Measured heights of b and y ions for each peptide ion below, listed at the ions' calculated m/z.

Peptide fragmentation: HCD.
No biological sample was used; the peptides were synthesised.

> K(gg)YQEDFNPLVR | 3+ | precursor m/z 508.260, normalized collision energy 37
136.074=1500 <imm. Y>
175.119=2100 <y1>
242.666=2200 <y4++>
274.187=1400 <y2>
332.158=200 <b4++>
387.271=2000 <y3>
406.208=1300 <b2>
484.324=10000 <y4>
534.267=1300 <b3>
598.367=1700 <y5>
663.310=500 <b4>
745.436=400 <y6>
778.337=1600 <b5>
860.462=200 <y7>
925.405=500 <b6>
989.505=100 <y8>
1039.448=100 <b7>

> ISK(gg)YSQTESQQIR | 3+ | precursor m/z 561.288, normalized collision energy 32
175.119=2700 <y1>
201.123=1600 <b2>
288.203=1000 <y2>
416.262=2000 <y3>
443.261=700 <b3>
461.735=500 <b7++>
526.256=600 <b8++>
544.320=2100 <y4>
631.352=10000 <y5>
741.371=600 <y11++>
760.395=5200 <y6>
861.442=4600 <y7>
989.501=900 <y8>
1076.533=1500 <y9>
1239.596=1200 <y10>

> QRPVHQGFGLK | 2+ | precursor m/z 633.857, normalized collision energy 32
147.113=3999 <y1>
260.197=1200 <y2>
285.167=3899 <b2>
309.677=300 <b5++>
317.218=2600 <y3>
373.706=1200 <b6++>
402.217=2100 <b7++>
464.287=1300 <y4>
475.751=1600 <b8++>
481.288=1801 <b4>
491.777=400 <y9++>
504.262=10000 <b9++>
521.308=3201 <y5>
560.804=4199 <b10++>
618.347=4099 <b5>
649.367=1500 <y6>
746.406=1801 <b6>
786.426=1801 <y7>
803.427=1100 <b7>
950.495=1600 <b8>
982.547=4900 <y9>
1007.517=1700 <b9>
1120.601=1400 <b10>

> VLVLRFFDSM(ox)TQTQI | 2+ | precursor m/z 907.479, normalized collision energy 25
213.160=4092 <b2>
260.160=6138 <y2>
312.228=3181 <b3>
361.208=8184 <y3>
425.312=682 <b4>
489.267=1591 <y4>
581.413=5454 <b5>
590.314=2954 <y5>
612.826=682 <b10++>
663.350=2046 <b11++>
727.379=3865 <b12++>
728.482=2273 <b6>
737.350=454 <y6>
751.869=682 <y12++>
777.903=10000 <b13++>
801.403=682 <y13++>
841.932=2727 <b14++>
875.550=10000 <b7>
939.409=909 <y8>
990.577=8408 <b8>
1077.609=2727 <b9>
1086.477=909 <y9>
1224.645=6816 <b10>
1233.546=454 <y10>
1325.692=4319 <b11>
1453.751=7500 <b12>
1502.731=909 <y12>
1554.798=4319 <b13>
1601.799=454 <y13>

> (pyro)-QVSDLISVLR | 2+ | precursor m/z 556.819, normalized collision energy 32
175.119=1100 <y1>
211.108=1000 <b2>
288.203=1400 <y2>
298.140=600 <b3>
387.271=900 <y3>
413.167=5898 <b4>
474.303=10000 <y4>
526.251=1899 <b5>
587.388=6602 <y5>
639.335=100 <b6>
700.472=1700 <y6>
815.499=800 <y7>
902.531=300 <y8>

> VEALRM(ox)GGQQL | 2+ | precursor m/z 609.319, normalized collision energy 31
132.102=1500 <y1>
229.118=10000 <b2>
260.160=3201 <y2>
300.155=4800 <b3>
479.742=3000 <b9++>
495.263=600 <y9++>
543.772=4800 <b10++>
569.341=1700 <b5>
649.297=600 <y6>
716.376=900 <b6>
773.397=900 <b7>
805.398=2400 <y7>
830.419=2500 <b8>
918.483=1400 <y8>
958.477=7500 <b9>
989.520=4500 <y9>
1086.536=600 <b10>
1118.562=700 <y10>

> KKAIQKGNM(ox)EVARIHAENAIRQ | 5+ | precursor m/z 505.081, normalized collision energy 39
129.102=10000 <b2++>
147.076=2000 <y1>
221.163=100 <b4++>
257.197=600 <b2>
303.178=2300 <y2>
328.234=300 <b3>
382.210=100 <b10+++>
416.262=2600 <y3>
441.318=300 <b4>
469.744=300 <y8++>
487.299=2500 <y4>
490.945=600 <b13+++>
528.640=100 <b14+++>
551.955=200 <y14+++>
569.377=200 <b5>
572.811=200 <b10++>
574.326=500 <b15+++>
598.005=100 <b16+++>
601.342=4099 <y5>
604.336=200 <y10++>
608.976=300 <y16+++>
639.855=1300 <y11++>
651.674=400 <y17+++>
689.389=1200 <y12++>
694.360=200 <y18+++>
730.384=1200 <y6>
753.910=700 <y13++>
792.441=200 <b21+++>
801.421=900 <y7>
912.960=300 <y16++>
938.480=200 <y8>

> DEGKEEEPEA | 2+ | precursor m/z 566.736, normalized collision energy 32
219.098=800 <y2>
245.077=4299 <b2>
302.098=400 <b3>
316.150=8999 <y3>
409.164=700 <b7++>
430.193=600 <b4>
445.193=300 <y4>
457.691=1801 <b8++>
559.236=1200 <b5>
688.278=1500 <b6>
703.278=300 <y6>
817.321=10000 <b7>
831.373=200 <y7>
888.395=2800 <y8>
914.374=400 <b8>
1043.416=900 <b9>

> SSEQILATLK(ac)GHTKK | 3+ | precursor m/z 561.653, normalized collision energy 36
147.113=2600 <y1>
175.071=3701 <b2>
275.208=1000 <y2>
304.114=1300 <b3>
370.724=1000 <y6++>
376.255=2100 <y3>
427.266=2300 <y7++>
432.173=1700 <b4>
477.790=5000 <y8++>
513.314=7998 <y4>
545.257=500 <b5>
569.851=7700 <y10++>
570.336=8101 <y5>
626.393=3201 <y11++>
690.422=1000 <y12++>
740.441=7900 <y6>
754.943=500 <y13++>
798.459=400 <y14++>
853.525=5298 <y7>
954.573=8599 <y8>
1025.610=10000 <y9>
1138.694=5400 <y10>
1251.778=1600 <y11>

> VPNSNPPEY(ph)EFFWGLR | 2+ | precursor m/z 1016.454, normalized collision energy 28
175.119=500 <y1>
197.128=600 <b2>
288.203=100 <y2>
311.171=600 <b3>
345.224=900 <y3>
398.203=700 <b4>
512.246=4500 <b5>
531.304=900 <y4>
609.299=400 <b6>
678.372=500 <y5>
712.308=800 <y10++>
760.834=10000 <y11++>
817.856=200 <y12++>
825.441=600 <y6>
954.483=400 <y7>
966.919=1100 <y15++>
1197.513=400 <y8>
1326.555=200 <y9>
1423.608=2200 <y10>
1520.661=7900 <y11>
1634.704=400 <y12>
1721.736=300 <y13>
1835.779=200 <y14>